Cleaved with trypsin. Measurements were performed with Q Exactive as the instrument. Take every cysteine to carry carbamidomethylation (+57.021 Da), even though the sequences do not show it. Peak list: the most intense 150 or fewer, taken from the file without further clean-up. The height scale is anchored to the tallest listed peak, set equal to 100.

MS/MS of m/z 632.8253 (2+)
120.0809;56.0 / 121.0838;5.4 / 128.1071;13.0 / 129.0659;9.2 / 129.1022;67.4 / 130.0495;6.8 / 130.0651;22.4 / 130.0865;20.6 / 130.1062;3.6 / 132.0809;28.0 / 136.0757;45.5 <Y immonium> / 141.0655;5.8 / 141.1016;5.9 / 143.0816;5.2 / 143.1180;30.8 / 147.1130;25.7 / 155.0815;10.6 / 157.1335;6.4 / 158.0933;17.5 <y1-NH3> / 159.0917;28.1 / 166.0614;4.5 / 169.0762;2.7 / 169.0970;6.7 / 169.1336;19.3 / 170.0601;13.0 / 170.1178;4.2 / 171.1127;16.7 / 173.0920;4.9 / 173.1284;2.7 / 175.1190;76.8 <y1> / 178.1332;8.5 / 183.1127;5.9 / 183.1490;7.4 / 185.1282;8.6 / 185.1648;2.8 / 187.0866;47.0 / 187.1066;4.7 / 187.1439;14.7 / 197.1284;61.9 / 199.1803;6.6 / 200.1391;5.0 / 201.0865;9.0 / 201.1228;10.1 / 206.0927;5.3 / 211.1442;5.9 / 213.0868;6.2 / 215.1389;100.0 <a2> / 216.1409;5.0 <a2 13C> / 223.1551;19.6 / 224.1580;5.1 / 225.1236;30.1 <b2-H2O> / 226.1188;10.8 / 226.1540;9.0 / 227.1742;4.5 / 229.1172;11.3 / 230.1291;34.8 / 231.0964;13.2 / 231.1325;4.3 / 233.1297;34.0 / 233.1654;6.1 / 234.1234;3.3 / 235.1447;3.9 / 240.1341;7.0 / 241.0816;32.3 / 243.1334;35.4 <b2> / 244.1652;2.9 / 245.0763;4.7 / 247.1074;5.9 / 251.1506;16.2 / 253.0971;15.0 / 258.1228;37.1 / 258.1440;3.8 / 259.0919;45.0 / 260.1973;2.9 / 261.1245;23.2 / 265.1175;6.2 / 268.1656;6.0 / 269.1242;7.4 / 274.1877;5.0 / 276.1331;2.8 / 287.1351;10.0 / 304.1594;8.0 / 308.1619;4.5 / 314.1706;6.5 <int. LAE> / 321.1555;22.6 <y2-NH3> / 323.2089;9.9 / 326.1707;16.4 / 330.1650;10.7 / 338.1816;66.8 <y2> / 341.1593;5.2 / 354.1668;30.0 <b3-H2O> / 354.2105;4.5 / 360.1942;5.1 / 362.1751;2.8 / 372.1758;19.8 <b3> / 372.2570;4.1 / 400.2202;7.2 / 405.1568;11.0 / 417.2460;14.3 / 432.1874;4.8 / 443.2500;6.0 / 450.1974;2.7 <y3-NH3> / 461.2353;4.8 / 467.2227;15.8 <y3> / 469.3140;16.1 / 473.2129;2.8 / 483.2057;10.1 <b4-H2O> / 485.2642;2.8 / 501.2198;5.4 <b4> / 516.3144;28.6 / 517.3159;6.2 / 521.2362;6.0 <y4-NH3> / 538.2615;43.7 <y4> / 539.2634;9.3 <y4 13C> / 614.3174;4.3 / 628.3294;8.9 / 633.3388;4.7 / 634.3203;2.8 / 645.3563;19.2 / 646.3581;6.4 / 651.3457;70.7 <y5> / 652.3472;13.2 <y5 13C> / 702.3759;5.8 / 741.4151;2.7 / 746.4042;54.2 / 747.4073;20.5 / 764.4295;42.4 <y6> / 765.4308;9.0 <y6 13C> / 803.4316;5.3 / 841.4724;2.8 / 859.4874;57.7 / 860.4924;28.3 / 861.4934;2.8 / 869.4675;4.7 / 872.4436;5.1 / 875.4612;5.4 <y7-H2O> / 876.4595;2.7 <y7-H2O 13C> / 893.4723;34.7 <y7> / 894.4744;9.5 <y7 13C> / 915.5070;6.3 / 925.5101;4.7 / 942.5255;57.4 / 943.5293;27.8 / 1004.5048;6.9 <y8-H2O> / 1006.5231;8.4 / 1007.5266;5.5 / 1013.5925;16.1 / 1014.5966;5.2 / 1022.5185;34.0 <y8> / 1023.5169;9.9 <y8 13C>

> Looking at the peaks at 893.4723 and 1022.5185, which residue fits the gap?
Delta = 129.0462; match: glutamate (E) (residue mass 129.0426).

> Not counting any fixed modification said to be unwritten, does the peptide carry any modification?
None to report.

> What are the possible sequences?
ELEEILAEYR [99%]